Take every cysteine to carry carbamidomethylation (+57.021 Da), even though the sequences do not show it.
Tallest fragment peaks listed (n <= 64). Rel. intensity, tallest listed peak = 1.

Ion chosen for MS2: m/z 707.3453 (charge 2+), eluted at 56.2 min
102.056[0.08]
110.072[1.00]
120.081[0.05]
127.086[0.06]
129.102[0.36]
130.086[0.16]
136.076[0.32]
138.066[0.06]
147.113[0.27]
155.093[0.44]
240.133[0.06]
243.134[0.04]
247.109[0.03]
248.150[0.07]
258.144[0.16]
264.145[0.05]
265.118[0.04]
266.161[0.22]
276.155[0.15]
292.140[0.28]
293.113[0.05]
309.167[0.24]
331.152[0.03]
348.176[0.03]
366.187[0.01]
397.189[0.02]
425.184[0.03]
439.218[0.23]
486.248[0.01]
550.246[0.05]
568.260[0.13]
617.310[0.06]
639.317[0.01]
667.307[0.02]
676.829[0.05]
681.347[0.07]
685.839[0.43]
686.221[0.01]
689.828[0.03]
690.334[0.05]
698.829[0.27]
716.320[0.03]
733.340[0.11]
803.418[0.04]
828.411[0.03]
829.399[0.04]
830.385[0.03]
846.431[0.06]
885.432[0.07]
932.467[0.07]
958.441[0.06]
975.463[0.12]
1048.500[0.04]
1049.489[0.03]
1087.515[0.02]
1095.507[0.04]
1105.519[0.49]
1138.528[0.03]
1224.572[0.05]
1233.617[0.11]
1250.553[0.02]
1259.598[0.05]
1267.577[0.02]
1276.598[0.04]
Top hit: [Carbamyl]-HKGYGFIEYEK, firm
Modified residues: carbamylation on the N-terminus | Error: +2.5 ppm | Cleavages seen: 10 of 10 | Species: Homo sapiens | Neutral mass: 1412.676 Da | Order not fixed by the main ion series: none
Fragment matches: 102.056: imm E, 110.072: imm H, 120.081: imm F, 129.102: y1-H2O, 130.086: y1-NH3, 136.076: imm Y, 147.113: y1, 243.134: internal IE, 258.144: y2-H2O, 265.118: internal EY-CO, 276.155: y2, 292.140: b2-NH3, 293.113: internal EY, 309.167: b2, 348.176: b3-H2O, 366.187: b3, 425.184: internal GYGF, 439.218: y3, 550.246: y4-H2O, 568.260: y4, 617.310: y10^2, 681.347: y5, 698.829: parent-NH3^2, 716.320: b6-NH3, 733.340: b6, 828.411: y6, 829.399: b7-NH3, 846.431: b7, 885.432: y7, 958.441: b8-NH3, 975.463: b8, 1048.500: y8, 1087.515: y9-H2O, 1105.519: y9, 1138.528: b9, 1233.617: y10, 1250.553: b10-NH3, 1267.577: b10

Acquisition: This one is from Homo sapiens. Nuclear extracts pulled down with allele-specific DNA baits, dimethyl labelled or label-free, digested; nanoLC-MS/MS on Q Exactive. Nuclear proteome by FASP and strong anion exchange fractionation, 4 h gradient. Recorded for this sample: strain: LoVo. Cleavage enzyme: trypsin. Fragmentation was carried out by HCD.